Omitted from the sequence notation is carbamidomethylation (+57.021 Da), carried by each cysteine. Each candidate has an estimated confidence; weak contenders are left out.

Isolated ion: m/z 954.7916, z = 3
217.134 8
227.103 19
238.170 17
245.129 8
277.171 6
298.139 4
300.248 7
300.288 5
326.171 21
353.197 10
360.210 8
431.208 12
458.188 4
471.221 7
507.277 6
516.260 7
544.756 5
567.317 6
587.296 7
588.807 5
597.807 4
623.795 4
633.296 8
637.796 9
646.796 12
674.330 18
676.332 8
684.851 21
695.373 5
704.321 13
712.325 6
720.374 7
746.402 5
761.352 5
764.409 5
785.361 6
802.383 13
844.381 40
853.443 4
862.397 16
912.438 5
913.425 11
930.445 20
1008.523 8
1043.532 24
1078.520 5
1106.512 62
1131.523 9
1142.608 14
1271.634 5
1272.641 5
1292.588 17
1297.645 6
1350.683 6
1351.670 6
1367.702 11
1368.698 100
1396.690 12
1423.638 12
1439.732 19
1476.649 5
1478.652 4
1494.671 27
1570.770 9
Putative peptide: R(+6)NT(ph)FVGTPFWMAPEVIQQSAYDSK(+4) - 0.99
Modifications: a heavy SILAC label on R1, phosphorylation on T3 and a SILAC label on K24; Formula: C120[13C]6H183[2H]4N32O40PS; Monoisotopic mass: 2861.3493 Da; Explained intensity: 91%; Bonds covered: 19 of 23; Protein: Serine/threonine-protein kinase 26 (STK26, Q9P289); Residues: 176-199; Precursor neutral mass: 2861.353 Da; Order not fixed by the main ion series: R1-N2, F4-V5, P8-F9, S23-K24
Annotated peaks: y12 at 1368.698; b9 at 1106.512; b7-H2O at 844.381; b12 at 1494.671; y9 at 1043.532; y12++ at 684.851; PEV internal at 326.171; y8 at 930.445; PE internal at 227.103; y13 at 1439.732; y6 at 674.330; b10 at 1292.588; y2 at 238.170; b7 at 862.397; y10 at 1142.608; b5 at 704.321; y7 at 802.383; PFW internal at 431.208; b12-H3PO4 at 1396.690; b11 at 1423.638; b10++ at 646.796; y8-NH3 at 913.425; y3 at 353.197; y14 at 1570.770; b10-H2O++ at 637.796; y12-NH3++ at 676.332; b9-H3PO4 at 1008.523; PF-CO internal at 217.134; PF internal at 245.129; b3-H3PO4 at 360.210; y4 at 516.260; b8-H2O++ at 471.221; y5 at 587.296; y13++ at 720.374; y12-NH3 at 1351.670; y7-NH3 at 785.361; b4-H3PO4 at 507.277; b11++ at 712.325; y12-H2O at 1350.683; b2 at 277.171; PEVIQ internal at 567.317; a9 at 1078.520; b12-H2O at 1476.649; b7-H3PO4 at 764.409; b6 at 761.352; b9-H2O++ at 544.756; y11 isotope at 1272.641; y11 at 1271.634; PEVIQQ internal at 695.373; y8-H2O at 912.438; b3 at 458.188; b10-H3PO4++ at 597.807; APE internal at 298.139

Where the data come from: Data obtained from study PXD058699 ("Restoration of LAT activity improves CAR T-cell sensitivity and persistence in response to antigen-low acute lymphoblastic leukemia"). Source species: Homo sapiens. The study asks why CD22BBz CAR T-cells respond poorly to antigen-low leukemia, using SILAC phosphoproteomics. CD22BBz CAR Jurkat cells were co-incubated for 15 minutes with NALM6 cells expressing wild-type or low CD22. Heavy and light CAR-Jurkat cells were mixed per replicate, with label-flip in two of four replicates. Conditions of this sample: strain: Jurkat (CD22BBz CAR clone) co-incubated with NALM6; material: cells; time: 15 min co-incubation; extract: phosphopeptides (TiO2 and Fe-NTA enrichment); fraction: high pH fraction 5. Peptides were produced with trypsin as the protease. Data were collected with HCD fragmentation on Q Exactive HF-X.